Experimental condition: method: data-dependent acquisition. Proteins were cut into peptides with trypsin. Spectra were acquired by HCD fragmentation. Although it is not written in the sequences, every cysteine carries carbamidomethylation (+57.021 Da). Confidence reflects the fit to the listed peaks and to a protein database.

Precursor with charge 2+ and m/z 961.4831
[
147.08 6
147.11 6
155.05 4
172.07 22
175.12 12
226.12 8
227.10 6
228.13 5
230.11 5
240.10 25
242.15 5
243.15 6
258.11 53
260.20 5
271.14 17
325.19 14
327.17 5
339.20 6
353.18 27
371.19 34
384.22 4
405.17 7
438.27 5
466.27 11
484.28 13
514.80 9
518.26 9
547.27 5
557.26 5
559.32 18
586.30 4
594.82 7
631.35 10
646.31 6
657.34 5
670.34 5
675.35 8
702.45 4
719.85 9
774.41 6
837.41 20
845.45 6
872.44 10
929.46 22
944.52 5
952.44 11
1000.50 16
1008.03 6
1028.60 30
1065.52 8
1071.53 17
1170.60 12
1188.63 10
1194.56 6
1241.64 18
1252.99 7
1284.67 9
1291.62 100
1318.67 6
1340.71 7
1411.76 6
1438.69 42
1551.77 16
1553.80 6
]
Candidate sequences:
  EQIIFPEIDYDK(ac)VDR [very likely]
Elemental formula: C87H132N20O29; Error: +2.5 ppm; Matched intensity: 53%; Backbone bonds with an ion: 10 of 14; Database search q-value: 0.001; Neutral mass: 1920.952 Da
Identified fragments: 175.12 = y1, 559.32 = y4, 837.41 = y6, 952.44 = y7, 1065.52 = y8, 1194.56 = y9, 1291.62 = y10, 646.31 = y10++, 1438.69 = y11, 719.85 = y11++, 1551.77 = y12, 258.11 = b2, 371.19 = b3, 484.28 = b4, 631.35 = b5, 240.10 = b2-H2O, 353.18 = b3-H2O, 466.27 = b4-H2O, 230.11 = a2, 227.10 = internal-PE, 242.15 = internal-QI